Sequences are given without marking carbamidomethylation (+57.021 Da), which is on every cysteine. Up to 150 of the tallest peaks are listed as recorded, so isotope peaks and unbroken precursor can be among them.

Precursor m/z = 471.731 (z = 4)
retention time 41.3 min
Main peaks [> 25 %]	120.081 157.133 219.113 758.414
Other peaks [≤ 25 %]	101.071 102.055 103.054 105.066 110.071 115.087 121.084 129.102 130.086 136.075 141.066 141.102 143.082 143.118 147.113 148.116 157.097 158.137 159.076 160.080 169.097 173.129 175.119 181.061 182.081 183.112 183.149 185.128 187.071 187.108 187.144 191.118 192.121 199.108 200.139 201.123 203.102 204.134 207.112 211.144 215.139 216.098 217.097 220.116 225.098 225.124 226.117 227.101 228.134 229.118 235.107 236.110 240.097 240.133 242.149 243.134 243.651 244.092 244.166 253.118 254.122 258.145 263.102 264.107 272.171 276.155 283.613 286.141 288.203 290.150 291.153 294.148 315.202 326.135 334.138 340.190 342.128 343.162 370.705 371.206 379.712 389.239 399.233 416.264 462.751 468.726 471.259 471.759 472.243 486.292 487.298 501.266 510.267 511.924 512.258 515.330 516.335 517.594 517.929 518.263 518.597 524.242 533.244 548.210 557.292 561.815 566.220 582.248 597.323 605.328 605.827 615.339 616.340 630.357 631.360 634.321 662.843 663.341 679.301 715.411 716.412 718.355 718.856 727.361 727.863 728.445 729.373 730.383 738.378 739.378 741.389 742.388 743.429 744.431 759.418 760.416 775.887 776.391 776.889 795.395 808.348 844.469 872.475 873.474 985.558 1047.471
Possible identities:
#1 FDAPEDSHLEKEPLEK (99%)
Molecular formula: C83H126N20O30; Theoretical neutral mass: 1882.8949 Da; Cleavages seen: 14 of 15; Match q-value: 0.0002; Protein match: Succinate dehydrogenase assembly factor 4, mitochondrial (SDHAF4, Q5VUM1); Protein positions: 58-73; Organism: Homo sapiens; Observed mass: 1882.895 Da; Order not fixed by the main ion series: F1-D2
Labelled peaks: [(102.055, "Imm-E"), (110.071, "Imm-H"), (120.081, "Imm-F"), (121.084, "Imm-F isotope"), (129.102, "y1-18"), (130.086, "y1-17"), (147.113, "y1"), (148.116, "y1 isotope"), (235.107, "a2"), (236.110, "a2 isotope"), (243.651, "y4^2"), (258.145, "y2-18"), (263.102, "b2"), (264.107, "b2 isotope"), (276.155, "y2"), (334.138, "b3"), (342.128, "internal PED"), (389.239, "y3"), (486.292, "y4"), (487.298, "y4 isotope"), (517.594, "y13^3"), (517.929, "y13^3 isotope"), (518.263, "y13^3 2nd isotope"), (518.597, "y13^3 3rd isotope"), (561.815, "y9^2"), (566.220, "internal PEDSH"), (597.323, "y5-18"), (605.328, "y10^2"), (605.827, "y10^2 isotope"), (615.339, "y5"), (662.843, "y11^2"), (663.341, "y11^2 isotope"), (679.301, "internal PEDSHL"), (718.355, "y12-18^2"), (718.856, "y12-18^2 isotope"), (727.361, "y12^2"), (727.863, "y12^2 isotope"), (743.429, "y6"), (744.431, "y6 isotope"), (775.887, "y13^2"), (776.391, "y13^2 isotope"), (776.889, "y13^2 2nd isotope"), (872.475, "y7"), (873.474, "y7 isotope"), (985.558, "y8")]

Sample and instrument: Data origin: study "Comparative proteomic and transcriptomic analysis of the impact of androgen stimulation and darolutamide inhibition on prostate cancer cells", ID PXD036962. The sample was obtained from Homo sapiens. Experimental condition: strain: VCaP; material: prostate cancer cell line. Proteins were proteolysed with trypsin. Acquired on Q Exactive Plus with HCD.